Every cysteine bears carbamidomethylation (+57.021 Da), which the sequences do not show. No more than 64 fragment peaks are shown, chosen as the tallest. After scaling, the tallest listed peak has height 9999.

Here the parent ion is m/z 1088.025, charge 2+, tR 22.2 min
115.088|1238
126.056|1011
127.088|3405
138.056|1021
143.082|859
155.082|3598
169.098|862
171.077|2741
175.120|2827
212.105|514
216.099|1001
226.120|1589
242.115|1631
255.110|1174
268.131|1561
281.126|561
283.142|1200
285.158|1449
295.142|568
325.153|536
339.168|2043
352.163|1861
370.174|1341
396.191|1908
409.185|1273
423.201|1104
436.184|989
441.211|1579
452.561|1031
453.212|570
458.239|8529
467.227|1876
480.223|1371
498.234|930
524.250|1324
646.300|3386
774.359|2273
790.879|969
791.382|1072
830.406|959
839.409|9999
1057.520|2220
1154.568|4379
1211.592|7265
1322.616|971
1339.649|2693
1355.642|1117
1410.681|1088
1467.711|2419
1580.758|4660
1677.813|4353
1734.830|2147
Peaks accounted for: 175.120 = y1 +R, 458.239 = y4 +PGE, 646.300 = y6 +GM, 774.359 = y7 +Q, 1057.520 = y10 +P(+15.99)GL, 1154.568 = y11 +P, 1211.592 = y12 +G, 1339.649 = y13 +Q, 1410.681 = y14 +A, 1467.711 = y15 +G, 1580.758 = y16 +P(+15.99), 790.879 = y16++, 1677.813 = y17 +P, 839.409 = y17++, 1734.830 = y18 +G, 216.099 = b3 +GAS, 370.174 = b5 +GP, 441.211 = b6 +A, 498.234 = b7 +G, 1322.616 = y13-NH3, 830.406 = y17-H2O++, 255.110 = b4-H2O, 352.163 = b5-H2O, 423.201 = b6-H2O, 480.223 = b7-H2O, 127.088 = int(GP-CO), 143.082 = int(P(+15.99)G-CO), 155.082 = int(GP), 169.098 = int(PA), 171.077 = int(P(+15.99)G), 226.120 = int(GPA), 242.115 = int(SGP), 268.131 = int(GPP(+15.99)), 283.142 = int(QGP), 325.153 = int(GPP(+15.99)G), 339.168 = int(AGPP(+15.99)), 396.191 = int(QGPP(+15.99)), 467.227 = int(PP(+15.99)GAQ), 524.250 = int(PP(+15.99)GAQG), 791.382 = y16++ M+1
Candidate sequences:
- GASGPAGPP(+15.99)GAQGPP(+15.99)GLQGMPGER: fair

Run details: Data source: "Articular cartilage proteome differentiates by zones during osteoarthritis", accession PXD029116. Taxonomy: Homo sapiens. The sample: material: articular cartilage; extract: middle zone. The protease used was trypsin. Instrument for these spectra: Q Exactive.